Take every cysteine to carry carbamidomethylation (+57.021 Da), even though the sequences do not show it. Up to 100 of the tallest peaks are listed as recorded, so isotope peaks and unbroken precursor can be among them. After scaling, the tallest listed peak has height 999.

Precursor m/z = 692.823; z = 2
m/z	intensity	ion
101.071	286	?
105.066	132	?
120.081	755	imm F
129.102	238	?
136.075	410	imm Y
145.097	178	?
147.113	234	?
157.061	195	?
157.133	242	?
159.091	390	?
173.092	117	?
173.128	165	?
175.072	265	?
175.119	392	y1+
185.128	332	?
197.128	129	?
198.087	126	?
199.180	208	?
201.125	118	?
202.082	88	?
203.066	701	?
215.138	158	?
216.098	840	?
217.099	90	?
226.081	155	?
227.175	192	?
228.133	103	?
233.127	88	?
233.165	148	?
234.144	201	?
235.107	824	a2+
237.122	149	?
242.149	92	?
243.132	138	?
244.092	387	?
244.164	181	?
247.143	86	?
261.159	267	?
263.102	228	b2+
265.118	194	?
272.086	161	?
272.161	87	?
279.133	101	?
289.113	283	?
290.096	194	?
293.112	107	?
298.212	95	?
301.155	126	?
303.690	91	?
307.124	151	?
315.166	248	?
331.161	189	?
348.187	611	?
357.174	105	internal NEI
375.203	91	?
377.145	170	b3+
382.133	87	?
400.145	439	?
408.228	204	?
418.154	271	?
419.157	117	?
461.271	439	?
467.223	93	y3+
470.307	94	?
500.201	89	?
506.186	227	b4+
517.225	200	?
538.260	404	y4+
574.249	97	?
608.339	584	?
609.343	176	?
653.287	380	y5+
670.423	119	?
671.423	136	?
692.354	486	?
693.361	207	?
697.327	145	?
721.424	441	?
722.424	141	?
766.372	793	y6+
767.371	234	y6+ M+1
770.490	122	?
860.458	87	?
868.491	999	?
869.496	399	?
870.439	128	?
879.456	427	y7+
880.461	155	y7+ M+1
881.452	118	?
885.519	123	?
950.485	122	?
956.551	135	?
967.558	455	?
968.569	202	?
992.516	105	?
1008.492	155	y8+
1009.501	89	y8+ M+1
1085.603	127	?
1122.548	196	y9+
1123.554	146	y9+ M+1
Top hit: DFNEILDAYER
How sure: very strong
Modified residues: none; Share of listed intensity explained: 26%; Bond coverage: 8 of 10; Precursor neutral mass: 1383.631 Da; Residues the ladder does not order: D1-F2, Y9-E10

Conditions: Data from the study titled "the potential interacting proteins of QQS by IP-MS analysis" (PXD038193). The sample was obtained from Arabidopsis thaliana. Sample conditions: material: anthers; time: flower stage 12-15; genotype: wild type; extract: anti-FLAG immunoprecipitation. The proteins had been digested by trypsin. The peptide ions were fragmented by HCD; the mass spectrometer was LTQ.